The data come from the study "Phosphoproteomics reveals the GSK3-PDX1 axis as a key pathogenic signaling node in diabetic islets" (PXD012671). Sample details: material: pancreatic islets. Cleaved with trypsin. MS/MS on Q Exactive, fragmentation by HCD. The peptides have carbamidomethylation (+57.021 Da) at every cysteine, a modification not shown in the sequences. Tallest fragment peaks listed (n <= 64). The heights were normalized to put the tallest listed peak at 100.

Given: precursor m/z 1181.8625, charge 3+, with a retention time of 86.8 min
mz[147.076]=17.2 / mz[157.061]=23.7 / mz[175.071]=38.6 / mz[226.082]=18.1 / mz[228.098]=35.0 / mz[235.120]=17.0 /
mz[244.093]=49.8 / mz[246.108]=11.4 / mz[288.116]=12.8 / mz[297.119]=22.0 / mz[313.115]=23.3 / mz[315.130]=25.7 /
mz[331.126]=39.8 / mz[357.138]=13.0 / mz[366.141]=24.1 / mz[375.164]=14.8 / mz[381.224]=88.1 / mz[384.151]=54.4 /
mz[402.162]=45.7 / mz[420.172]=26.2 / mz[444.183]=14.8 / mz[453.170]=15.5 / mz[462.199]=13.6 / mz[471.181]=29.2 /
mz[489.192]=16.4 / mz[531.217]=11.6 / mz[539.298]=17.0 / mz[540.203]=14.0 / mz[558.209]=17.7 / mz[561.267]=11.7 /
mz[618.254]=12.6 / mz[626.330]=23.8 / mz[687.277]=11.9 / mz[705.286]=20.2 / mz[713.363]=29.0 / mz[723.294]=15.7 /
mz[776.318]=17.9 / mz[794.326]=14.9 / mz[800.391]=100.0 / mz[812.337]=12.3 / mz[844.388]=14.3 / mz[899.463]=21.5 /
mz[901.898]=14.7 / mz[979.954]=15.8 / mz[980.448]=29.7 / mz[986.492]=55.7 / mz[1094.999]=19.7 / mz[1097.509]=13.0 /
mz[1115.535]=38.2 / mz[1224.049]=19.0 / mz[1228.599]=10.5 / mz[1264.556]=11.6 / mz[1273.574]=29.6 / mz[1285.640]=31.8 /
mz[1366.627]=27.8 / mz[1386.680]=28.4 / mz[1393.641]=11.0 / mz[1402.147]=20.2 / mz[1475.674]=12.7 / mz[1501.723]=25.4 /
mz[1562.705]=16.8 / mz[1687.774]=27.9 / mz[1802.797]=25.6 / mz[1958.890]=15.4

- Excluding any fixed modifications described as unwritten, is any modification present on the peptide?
  No.

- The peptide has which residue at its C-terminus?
  K (lysine).

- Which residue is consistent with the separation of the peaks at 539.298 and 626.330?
  The two peaks differ by 87.032; this matches serine (S), residue mass 87.032.

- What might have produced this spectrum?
  - SSSSASSFASVVEETEGVDGEDTGLESVSSSGTPHK, probability 99%

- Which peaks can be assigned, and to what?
  y3: 381.22
y5: 539.30
y6: 626.33
y7: 713.36
y8: 800.39
y9: 899.46
y10: 986.49
y11: 1115.54
y12: 1228.60
y13: 1285.64
y14: 1386.68
y15: 1501.72
y17: 1687.77
y17^2: 844.39
y18: 1802.80
y18^2: 901.90
y20: 1958.89
y20^2: 979.95
y22^2: 1095.00
y24^2: 1224.05
y25^2: 1273.57
y27^2: 1366.63
y28^2: 1402.15
y29^2: 1475.67
y31^2: 1562.71
b2: 175.07
b5: 420.17
b9: 812.34
b12: 1097.51
y25-H2O^2: 1264.56
y28-NH3^2: 1393.64
b2-H2O: 157.06
b3-H2O: 244.09
b4-H2O: 331.13
b5-H2O: 402.16
b6-H2O: 489.19
b8-H2O: 723.29
b9-H2O: 794.33
b11-H2O: 980.45
a2: 147.08
internal SSA-H2O: 228.10
internal PH: 235.12
internal SSA: 246.11

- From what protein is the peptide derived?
  Rap1 GTPase-activating protein 1 (RAP1GAP, P47736, Homo sapiens), residues 568 to 603.